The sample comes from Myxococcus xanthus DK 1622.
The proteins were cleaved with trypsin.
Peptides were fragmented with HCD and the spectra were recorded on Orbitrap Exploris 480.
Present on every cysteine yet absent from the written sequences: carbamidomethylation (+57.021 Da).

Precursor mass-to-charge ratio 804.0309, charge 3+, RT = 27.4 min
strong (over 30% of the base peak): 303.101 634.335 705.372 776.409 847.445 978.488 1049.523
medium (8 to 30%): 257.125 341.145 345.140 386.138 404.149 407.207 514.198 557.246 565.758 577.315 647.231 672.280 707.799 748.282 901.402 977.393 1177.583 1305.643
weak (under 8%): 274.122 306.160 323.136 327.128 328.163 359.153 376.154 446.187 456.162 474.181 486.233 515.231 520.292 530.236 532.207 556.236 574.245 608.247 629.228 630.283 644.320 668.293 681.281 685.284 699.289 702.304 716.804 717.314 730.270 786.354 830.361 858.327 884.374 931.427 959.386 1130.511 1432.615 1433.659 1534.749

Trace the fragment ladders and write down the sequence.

For precursor m/z 804.0309 and charge 3+: neutral mass 2409.071 Da.

y ladder as read from the C-terminus, with water plus a proton (19.018) as the base:
y2 306.160: +287.142 = a mass that would fit M + R, or T + W
y3 407.207: +101.047 = T
y4 520.292: +113.085 = L/I
y5 577.315: +57.023 = G
y6 634.335: +57.020 = G
y7 705.372: +71.037 = A
y8 776.409: +71.037 = A
y9 847.445: +71.036 = A
y10 978.488: +131.043 = M
y11 1049.523: +71.035 = A
y12 1177.583: +128.060 = Q
y13 1305.643: +128.060 = Q
y15 1534.749: +229.106 = a mass that would fit Q + T
Last y ion to MH+: 875.33 = unidentified residues

For the b series, read from the N-terminus and start from a proton (1.007):
b? 303.101: +302.094 = unidentified residues
b? 404.149: +101.048 = T
b? 532.207: +128.058 = Q
b? 647.231: +115.024 = D
b? 748.282: +101.051 = T
b? 977.393: +229.111 = a mass that would fit Q + T
b? 1432.615: +455.222 = unidentified residues

From b 748.282, y 1534.749 and the neutral mass: 128.05 = Q
From b 977.393, y 1534.749 and the neutral mass: 101.06 = T
From b 977.393, y 1305.643 and the neutral mass: 128.05 = Q

That gives <302.094>TQDTQTQQQAMAAAGGLT<287.142>; these steps do not settle the rest. Leu and Ile weigh the same, so both are written L.

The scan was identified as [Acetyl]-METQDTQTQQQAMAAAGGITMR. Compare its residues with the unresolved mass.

[Acetyl]-ME accounts for the 302.094 gap (calc. 302.094).
MR accounts for the 287.142 gap (calc. 287.142).
Calculated mass 2409.072 Da; observed 2409.071 Da.

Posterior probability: 0.99
Matched peaks: y2 (306.160), y3 (407.207), y4 (520.292), y5 (577.315), y6 (634.335), y7 (705.372), y8 (776.409), y9 (847.445), y10 (978.488), y11 (1049.523), y12 (1177.583), y13 (1305.643), y15 (1534.749), b2 (303.101), b3 (404.149), b4 (532.207), b5 (647.231), b6 (748.282), b8 (977.393), b12 (1432.615), y13-H2O^2 (644.320), y18-NH3^2 (931.427), b3-H2O (386.138), b4-H2O (514.198), b5-H2O (629.228), b6-H2O (730.270), b7-H2O (858.327), b8-H2O (959.386), a3 (376.154), int QQ (257.125), int AMA (274.122), int TQD-H2O (327.128), int QQA (328.163), int TQD (345.140), int TQDT (446.187), int ETQD (474.181), int QTQQ (486.233)